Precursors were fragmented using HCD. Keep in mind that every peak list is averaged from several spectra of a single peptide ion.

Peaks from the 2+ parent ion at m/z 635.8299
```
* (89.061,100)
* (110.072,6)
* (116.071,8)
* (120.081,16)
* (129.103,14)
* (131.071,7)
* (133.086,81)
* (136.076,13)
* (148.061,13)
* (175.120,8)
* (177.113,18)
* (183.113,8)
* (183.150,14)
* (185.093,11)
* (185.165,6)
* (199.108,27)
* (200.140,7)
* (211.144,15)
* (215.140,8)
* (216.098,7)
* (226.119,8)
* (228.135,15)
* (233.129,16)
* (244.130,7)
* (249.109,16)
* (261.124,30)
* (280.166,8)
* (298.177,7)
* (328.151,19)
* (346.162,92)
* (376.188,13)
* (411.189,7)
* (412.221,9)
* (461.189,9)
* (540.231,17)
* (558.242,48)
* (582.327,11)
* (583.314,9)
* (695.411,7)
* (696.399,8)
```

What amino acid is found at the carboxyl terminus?
Glutamate (E)

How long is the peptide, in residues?
It contains 12 residues.

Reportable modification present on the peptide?
Negative.

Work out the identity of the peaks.
148.061 [y1 +E], 249.109 [y2 +T], 346.162 [y3 +P], 461.189 [y4 +D], 558.242 [y5 +P], 228.135 [b2 +LN], 328.151 [y3-H2O], 540.231 [y5-H2O], 412.221 [b4-H2O], 582.327 [b6-H2O], 583.314 [b6-NH3], 695.411 [b7-H2O], 696.399 [b7-NH3], 200.140 [a2], 411.189 [internal PDPT]

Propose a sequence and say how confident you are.
LNTTLGIPDPTE (secure)

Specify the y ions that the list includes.
y1, y2, y3, y4 and y5.

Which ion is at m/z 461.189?
The ion observed at m/z 461.189 is y4. It represents the last 4 residues (DPTE), charge 1+.